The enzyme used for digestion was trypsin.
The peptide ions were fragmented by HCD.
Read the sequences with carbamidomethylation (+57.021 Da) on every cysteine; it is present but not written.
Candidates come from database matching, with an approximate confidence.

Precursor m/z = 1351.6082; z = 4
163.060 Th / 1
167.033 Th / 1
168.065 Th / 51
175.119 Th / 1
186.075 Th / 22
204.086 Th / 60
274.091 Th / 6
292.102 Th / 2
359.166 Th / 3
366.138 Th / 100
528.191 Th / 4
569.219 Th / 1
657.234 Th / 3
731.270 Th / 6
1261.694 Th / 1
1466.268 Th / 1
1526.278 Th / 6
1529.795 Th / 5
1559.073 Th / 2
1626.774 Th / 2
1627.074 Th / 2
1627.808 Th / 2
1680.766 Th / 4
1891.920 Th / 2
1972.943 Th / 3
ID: unidentified